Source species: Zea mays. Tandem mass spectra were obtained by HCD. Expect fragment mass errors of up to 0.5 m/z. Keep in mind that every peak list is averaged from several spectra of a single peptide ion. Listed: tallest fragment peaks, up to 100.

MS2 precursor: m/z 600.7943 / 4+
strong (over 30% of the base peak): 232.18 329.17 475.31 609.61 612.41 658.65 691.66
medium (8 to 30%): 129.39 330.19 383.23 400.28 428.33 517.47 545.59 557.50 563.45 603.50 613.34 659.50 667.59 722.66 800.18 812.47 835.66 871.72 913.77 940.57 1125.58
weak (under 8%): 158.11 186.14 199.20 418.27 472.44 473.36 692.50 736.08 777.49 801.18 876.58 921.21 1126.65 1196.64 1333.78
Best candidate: GGDVVFGVAHQHAGGAGASLHGADGR
Estimated confidence: very strong
Next best: nothing close
Mods: none | Chemical formula: C101H154N36O33 | Monoisotopic mass: 2399.1479 Da | Order not shown by the fragments: G1-V4, G7-V8, H10-Q11, G14-A16, G17-A18, S19-L20, A23-D24, G25-R26
Peak annotations: 232.18 = y2 | 418.27 = y4 | 475.31 = y5 | 612.41 = y6 | 812.47 = y8 | 940.57 = y10 | 1125.58 = y13 | 563.45 = y13^2 | 1196.64 = y14 | 1333.78 = y15 | 667.59 = y15^2 | 800.18 = y17^2 | 835.66 = y18^2 | 557.50 = y18^3 | 913.77 = y20^2 | 609.61 = y20^3 | 691.66 = y22^3 | 329.17 = b4 | 428.33 = b5 | 158.11 = y1-NH3 | 400.28 = y4-H2O or a5 | 613.34 = y6 M+1 | 1126.65 = y13 M+1